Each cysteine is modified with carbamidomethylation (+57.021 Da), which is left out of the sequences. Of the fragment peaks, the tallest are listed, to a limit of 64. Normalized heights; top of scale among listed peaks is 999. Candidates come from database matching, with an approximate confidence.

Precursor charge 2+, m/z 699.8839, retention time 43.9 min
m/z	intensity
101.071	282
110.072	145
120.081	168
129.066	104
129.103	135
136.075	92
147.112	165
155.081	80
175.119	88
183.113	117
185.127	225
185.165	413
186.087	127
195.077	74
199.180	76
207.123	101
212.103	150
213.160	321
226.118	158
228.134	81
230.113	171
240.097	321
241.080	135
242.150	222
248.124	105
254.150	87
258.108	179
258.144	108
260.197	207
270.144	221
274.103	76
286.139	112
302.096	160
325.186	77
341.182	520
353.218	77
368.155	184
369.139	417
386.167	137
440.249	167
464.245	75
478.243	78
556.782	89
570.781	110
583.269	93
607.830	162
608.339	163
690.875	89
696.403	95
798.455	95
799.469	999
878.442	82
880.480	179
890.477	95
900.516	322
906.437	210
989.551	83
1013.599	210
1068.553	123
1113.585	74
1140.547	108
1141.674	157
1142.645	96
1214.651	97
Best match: QEQLTPGVVYVR[+10.0083]
Confidence: 85%
Mods: a heavy SILAC label on R12
Chemical formula: C56[13C]6H101N13[15N]4O19
Theoretical neutral mass: 1397.7542 Da
Precursor error: -0.7 ppm
Bonds covered: 5 of 11
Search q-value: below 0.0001
Organism: Homo sapiens
Measured neutral mass: 1397.753 Da
Interpreted peaks: {"a1": 101.071, "imm. Y": 136.075, "y1": 185.127, "a2": 230.113, "b2-H2O": 240.097, "b2-NH3": 241.080, "internal-PGV": 254.150, "b2": 258.108, "internal-PGVV": 353.218, "b3-H2O": 368.155, "b3-NH3": 369.139, "b3": 386.167, "internal-QLTP": 440.249, "b5-NH3": 583.269, "prec-H2O++": 690.875, "y7": 799.469, "y8": 900.516, "y9": 1013.599, "b11": 1214.651}

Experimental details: The sample analysed here came from Homo sapiens. Proteins were proteolysed with trypsin. Run on Q Exactive, fragmented with HCD.